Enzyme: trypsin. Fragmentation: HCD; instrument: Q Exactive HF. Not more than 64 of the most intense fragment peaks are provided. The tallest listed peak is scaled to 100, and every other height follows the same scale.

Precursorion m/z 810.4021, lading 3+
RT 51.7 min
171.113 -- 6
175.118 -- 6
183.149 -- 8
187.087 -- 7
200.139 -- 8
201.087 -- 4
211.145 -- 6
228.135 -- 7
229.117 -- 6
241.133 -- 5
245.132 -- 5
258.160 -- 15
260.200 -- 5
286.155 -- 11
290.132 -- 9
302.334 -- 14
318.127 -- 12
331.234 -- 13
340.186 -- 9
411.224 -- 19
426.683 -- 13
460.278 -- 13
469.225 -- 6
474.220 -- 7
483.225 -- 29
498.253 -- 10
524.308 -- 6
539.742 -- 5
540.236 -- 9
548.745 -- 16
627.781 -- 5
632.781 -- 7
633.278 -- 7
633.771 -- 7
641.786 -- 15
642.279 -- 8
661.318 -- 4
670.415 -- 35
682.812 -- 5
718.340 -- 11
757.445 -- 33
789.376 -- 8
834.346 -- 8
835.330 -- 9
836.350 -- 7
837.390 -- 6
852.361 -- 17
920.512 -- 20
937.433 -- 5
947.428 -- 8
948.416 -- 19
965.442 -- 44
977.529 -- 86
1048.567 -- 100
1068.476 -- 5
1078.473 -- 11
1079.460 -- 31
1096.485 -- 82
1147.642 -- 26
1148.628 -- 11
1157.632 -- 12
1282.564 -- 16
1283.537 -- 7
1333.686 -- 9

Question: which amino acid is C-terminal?
K (lysine).

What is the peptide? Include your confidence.
QDNHGQTALMWVAGYSPIEAIK [near certain, 99%]

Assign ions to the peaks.
y2 +IK at 260.200, y3 +A at 331.234, y4 +E at 460.278, y6 +PI at 670.415, y7 +S at 757.445, y8 +Y at 920.512, y9 +G at 977.529, y10 +A at 1048.567, y11 +V at 1147.642, b8 at 852.361, b8^2+ at 426.683, b9 +L at 965.442, b9^2+ at 483.225, b10 +M at 1096.485, b10^2+ at 548.745, b11 +W at 1282.564, b11^2+ at 641.786, b8-H2O at 834.346, b8-NH3 at 835.330, b9-H2O at 947.428, b9-NH3 at 948.416, b9-H2O^2+ at 474.220, b10-H2O at 1078.473, b10-NH3 at 1079.460, b10-H2O^2+ at 539.742, b10-NH3^2+ at 540.236, b11-H2O^2+ at 632.781, b11-NH3^2+ at 633.278, b12-NH3^2+ at 682.812, internal VA at 171.113, internal PI-CO at 183.149, internal EA at 201.087, internal PI at 211.145, internal VAG at 228.135, internal LM at 245.132, internal WV-CO at 258.160, internal WV at 286.155, internal MW-CO at 290.132, internal MW at 318.127, internal PIE at 340.186, internal PIEA at 411.224, internal PIEAI at 524.308

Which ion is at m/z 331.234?
The annotation at m/z 331.234 is y3, which stands for the last 3 residues (AIK), charge 1+.

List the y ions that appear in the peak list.
y2, y3, y4, y6, y7, y8, y9, y10 and y11.

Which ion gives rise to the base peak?
m/z 1048.567 corresponds to y10, i.e. the last 10 residues (AGYSPIEAIK), charge 1+.